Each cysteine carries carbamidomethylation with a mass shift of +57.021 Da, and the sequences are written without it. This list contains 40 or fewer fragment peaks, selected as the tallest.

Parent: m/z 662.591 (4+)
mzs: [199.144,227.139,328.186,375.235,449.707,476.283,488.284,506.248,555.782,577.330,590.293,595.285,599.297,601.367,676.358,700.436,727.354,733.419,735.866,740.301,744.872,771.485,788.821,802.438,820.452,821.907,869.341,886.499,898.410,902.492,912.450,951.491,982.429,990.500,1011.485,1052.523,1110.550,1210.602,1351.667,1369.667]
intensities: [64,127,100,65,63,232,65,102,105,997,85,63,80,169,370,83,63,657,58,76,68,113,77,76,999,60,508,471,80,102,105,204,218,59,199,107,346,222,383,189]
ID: (ac)-LATPTYGDLNHLVSATMSGVTTSLR (confidence 35%); alternatively another sequence or form (confidence 65%)
Observed mass: 2646.335 Da
Peak annotations: 375.24 (y3) | 476.28 (y4) | 577.33 (y5) | 733.42 (y7) | 820.45 (y8) | 951.49 (y9) | 1210.60 (y12) | 227.14 (b2) | 328.19 (b3) | 802.44 (y8-H2O) | 199.14 (a2)

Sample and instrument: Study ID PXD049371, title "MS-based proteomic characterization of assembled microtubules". Sample species: Bos taurus. Sample conditions: material: purified brain tubulin; treatment: none (purified tubulin). The digest was prepared with trypsin. MS/MS acquired on Q Exactive HF.